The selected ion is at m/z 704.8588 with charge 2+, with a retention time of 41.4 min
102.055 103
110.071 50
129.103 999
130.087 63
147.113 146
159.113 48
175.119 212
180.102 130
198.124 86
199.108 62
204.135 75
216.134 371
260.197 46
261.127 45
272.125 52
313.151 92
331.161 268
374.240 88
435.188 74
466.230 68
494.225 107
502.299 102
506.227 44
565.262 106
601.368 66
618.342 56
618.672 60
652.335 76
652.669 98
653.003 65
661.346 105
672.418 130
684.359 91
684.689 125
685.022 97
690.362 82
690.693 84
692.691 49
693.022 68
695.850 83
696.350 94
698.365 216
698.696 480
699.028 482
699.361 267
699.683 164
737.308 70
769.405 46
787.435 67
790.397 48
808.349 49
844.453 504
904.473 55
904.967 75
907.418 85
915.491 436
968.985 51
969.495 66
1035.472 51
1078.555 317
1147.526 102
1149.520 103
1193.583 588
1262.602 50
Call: SKDYAGDAVQNIK 99%
Modifications: none; Elemental formula: C60H97N17O22; Theoretical neutral mass: 1407.6994 Da; Intensity explained: 58%; Bonds covered: 12 of 12; Stretches of unproven order: none
Peak annotations: [(129.10, "y1-H2O"), (1193.58, "y11"), (844.45, "y8"), (915.49, "y9"), (216.13, "b2"), (1078.56, "y10"), (331.16, "b3"), (147.11, "y1"), (494.23, "b4"), (565.26, "b5"), (661.35, "y12(2+)"), (1149.52, "b11"), (502.30, "y4"), (696.35, "precursor-NH3(2+)"), (313.15, "b3-H2O"), (374.24, "y3"), (198.12, "b2-H2O"), (907.42, "b9"), (695.85, "precursor-H2O(2+)"), (652.34, "y12-H2O(2+)"), (737.31, "b7"), (466.23, "a4"), (787.44, "y7"), (601.37, "y5"), (130.09, "y1-NH3"), (199.11, "b2-NH3"), (1035.47, "b10"), (1262.60, "b12"), (808.35, "b8"), (260.20, "y2")]

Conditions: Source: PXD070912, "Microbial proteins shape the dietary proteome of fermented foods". The sample: material: tempeh; extract: SDS lysate, S-Trap tryptic peptides. Peptides were produced with trypsin as the protease. Instrument: Orbitrap Exploris 480; fragmentation: HCD.